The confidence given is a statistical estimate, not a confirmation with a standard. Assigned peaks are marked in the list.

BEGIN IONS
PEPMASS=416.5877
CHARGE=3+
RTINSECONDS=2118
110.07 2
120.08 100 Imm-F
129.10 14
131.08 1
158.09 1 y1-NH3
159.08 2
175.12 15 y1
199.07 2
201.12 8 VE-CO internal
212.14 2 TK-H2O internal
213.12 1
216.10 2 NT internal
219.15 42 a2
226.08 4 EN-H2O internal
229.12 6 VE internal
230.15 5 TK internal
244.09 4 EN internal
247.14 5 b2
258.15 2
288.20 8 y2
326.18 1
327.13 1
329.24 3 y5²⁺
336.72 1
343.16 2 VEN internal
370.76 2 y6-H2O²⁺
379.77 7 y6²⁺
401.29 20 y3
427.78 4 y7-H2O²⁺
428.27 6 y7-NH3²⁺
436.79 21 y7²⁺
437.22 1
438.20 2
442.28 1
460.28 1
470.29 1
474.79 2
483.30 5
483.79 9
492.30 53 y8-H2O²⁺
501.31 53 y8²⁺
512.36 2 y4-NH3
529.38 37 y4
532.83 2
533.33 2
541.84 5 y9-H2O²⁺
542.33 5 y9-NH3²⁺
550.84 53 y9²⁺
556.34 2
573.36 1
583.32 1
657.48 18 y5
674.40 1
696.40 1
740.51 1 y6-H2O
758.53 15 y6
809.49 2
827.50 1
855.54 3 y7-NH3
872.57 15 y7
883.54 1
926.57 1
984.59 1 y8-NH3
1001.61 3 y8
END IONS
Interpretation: FVENTKKLLR (confidence 0.99)
Mods: none | Molecular formula: C57H98N16O15 | Theoretical neutral mass: 1246.7398 Da | Precursor error: +1.2 ppm | Bonds covered: 9 of 9 | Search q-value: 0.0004 | Precursor neutral mass: 1246.741 Da

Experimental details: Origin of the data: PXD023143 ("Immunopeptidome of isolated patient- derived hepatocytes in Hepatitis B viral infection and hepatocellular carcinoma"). The sample derives from Homo sapiens. The sample: extract: HLA-I bound peptides (immunoprecipitation). No protease was used to prepare these peptides. MS/MS on Orbitrap Fusion Lumos, fragmentation by HCD.